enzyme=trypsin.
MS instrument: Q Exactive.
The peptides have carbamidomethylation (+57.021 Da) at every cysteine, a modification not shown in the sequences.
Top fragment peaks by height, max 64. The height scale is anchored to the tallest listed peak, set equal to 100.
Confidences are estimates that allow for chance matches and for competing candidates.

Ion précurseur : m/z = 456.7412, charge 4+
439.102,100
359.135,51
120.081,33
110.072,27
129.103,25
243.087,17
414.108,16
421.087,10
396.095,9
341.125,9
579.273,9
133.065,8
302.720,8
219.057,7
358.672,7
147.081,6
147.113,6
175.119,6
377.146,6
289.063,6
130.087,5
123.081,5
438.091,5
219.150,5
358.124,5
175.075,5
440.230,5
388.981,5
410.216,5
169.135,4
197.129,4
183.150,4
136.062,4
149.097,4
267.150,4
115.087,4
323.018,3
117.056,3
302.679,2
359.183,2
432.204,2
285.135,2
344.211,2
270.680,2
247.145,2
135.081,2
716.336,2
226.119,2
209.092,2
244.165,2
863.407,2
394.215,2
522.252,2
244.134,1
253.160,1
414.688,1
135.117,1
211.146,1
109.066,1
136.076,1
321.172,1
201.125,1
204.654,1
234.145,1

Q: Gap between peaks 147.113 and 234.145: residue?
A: The residue matching the gap of 87.032 is serine (S), residue mass 87.032.

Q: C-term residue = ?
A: Lysine (K)

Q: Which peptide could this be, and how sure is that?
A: DKKPVFFVFHGGSGSSK
Certainty: 99%

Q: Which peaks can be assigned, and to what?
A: [(110.072, "imm(H)"), (120.081, "imm(F)"), (129.103, "y1-H2O"), (130.087, "y1-NH3"), (147.113, "y1"), (226.119, "b2-H2O"), (234.145, "y2"), (244.134, "b2"), (321.172, "y3"), (358.672, "y8^2"), (394.215, "int(VFF)"), (432.204, "y9^2"), (522.252, "y6"), (579.273, "y7"), (716.336, "y8"), (863.407, "y9")]

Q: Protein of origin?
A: Fructose-bisphosphate aldolase (fba, P53444), residues 259 to 275.

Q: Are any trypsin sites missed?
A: 1 missed, following K2.

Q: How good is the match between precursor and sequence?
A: Error -0.5 ppm vs. calculated m/z 456.7414.

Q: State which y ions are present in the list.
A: y1, y2, y3, y6, y7, y8 and y9.